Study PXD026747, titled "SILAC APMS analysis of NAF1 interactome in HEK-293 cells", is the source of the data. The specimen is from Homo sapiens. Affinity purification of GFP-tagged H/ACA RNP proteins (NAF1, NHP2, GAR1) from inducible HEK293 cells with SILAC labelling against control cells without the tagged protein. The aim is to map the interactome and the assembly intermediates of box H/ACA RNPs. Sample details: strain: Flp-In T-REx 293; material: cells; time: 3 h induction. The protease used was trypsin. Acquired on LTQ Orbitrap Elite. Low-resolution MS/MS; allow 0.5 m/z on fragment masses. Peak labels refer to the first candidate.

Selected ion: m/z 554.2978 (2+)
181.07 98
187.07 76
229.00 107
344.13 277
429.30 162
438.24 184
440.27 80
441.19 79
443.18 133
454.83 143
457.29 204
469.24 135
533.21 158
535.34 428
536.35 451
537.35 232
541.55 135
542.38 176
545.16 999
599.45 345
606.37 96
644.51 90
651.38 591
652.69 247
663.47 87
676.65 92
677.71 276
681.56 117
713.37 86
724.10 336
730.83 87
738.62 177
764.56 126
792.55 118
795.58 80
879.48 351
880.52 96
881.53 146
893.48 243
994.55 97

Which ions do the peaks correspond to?
181.07,y(1)+ +R(+6)
438.24,y(3)+ +WA
651.38,y(5)+ +VN
764.56,y(6)+ +L
879.48,y(7)+ +D
994.55,y(8)+ +D
229.00,b(2)+ +LD
344.13,b(3)+ +D
457.29,b(4)+ +L
545.16,p-H2O++
880.52,y(7)+ iso1

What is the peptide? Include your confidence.
LDDLVNWAR(+6)
Probability: 99%
Other contenders: none found

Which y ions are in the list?
y1, y3, y5, y6, y7 and y8.

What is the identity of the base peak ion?
m/z 545.16 is identified as p-H2O++, representing the whole peptide after loss of water.